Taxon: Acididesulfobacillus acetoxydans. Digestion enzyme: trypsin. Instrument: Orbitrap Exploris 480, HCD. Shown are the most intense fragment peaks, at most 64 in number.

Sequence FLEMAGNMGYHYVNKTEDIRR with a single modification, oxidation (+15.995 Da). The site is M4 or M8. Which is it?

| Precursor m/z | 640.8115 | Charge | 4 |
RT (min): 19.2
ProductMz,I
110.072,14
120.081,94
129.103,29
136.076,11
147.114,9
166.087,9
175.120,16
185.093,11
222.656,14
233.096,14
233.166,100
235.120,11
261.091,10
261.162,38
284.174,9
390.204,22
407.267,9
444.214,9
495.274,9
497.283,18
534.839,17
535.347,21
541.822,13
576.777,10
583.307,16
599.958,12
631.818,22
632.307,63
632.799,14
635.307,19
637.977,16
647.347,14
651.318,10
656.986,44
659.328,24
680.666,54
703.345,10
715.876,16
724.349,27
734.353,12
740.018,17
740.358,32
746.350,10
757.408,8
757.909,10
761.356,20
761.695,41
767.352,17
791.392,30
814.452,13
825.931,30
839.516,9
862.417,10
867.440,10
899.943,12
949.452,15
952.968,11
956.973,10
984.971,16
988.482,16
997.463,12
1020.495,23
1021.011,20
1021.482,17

Fits M8, not M4: y16^3 at 656.986, y17^3 at 680.666 and y17^2 at 1020.495. It sits on M8: FLEMAGNM[Oxidation]GYHYVNKTEDIRR.

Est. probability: 98%
Peak assignments:
  110.072 immonium H
  120.081 immonium F
  136.076 immonium Y
  175.120 y1
  222.656 y3^2
  233.096 int(EM-28)
  233.166 a2
  261.091 int(EM)
  261.162 b2
  390.204 b3
  599.958 y14^3
  637.977 y15^3
  647.347 y10^2
  656.986 y16^3
  680.666 y17^3
  715.876 y11^2
  724.349 y18^3
  767.352 y19^3
  825.931 y13^2
  984.971 y16^2
  1020.495 y17^2